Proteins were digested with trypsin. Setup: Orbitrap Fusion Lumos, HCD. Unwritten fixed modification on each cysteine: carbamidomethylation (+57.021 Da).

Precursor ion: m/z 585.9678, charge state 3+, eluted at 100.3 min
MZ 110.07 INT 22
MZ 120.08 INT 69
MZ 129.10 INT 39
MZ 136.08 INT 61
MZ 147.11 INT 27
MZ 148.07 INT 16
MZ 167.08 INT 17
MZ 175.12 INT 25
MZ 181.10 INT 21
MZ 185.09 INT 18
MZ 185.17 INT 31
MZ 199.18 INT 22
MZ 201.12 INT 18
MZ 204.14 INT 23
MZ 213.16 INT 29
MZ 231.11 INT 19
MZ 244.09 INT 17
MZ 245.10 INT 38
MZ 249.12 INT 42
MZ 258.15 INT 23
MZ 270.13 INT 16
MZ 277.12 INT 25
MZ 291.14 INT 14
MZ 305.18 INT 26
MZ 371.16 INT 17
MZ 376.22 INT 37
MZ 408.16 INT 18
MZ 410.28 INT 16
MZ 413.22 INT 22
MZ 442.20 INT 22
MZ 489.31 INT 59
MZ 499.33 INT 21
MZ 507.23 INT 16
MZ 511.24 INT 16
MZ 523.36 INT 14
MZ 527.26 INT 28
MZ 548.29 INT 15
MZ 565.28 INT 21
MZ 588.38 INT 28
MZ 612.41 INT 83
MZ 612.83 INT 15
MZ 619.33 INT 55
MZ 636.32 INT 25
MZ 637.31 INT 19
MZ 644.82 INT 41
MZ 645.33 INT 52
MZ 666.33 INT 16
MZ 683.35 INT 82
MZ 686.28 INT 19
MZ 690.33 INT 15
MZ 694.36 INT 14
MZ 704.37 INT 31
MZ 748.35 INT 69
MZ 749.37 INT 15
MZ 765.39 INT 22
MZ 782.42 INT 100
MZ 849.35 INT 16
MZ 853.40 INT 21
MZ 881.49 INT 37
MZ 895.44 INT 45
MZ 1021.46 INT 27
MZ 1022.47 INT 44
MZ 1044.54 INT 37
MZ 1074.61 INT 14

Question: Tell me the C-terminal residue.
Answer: Lysine (K)

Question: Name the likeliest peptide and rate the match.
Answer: ILQHDSPDDFVIATGK 99%

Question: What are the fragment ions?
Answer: 147.11 y1 | 204.14 y2 | 305.18 y3 | 376.22 y4 | 489.31 y5 | 588.38 y6 | 694.36 b6 | 1021.46 b9 | 511.24 b9++ | 129.10 y1-H2O | 1044.54 y10-H2O | 199.18 a2 | 110.07 H immonium | 120.08 F immonium
Looks chimeric with: KVIISAPSADAPM[+15.9949]YVVGVNHEK, 4+, precursor 586.06. Ions: 413.22 y3 | 527.26 y4 | 612.41 b6 | 683.35 y6 | 782.42 y7 | 881.49 y8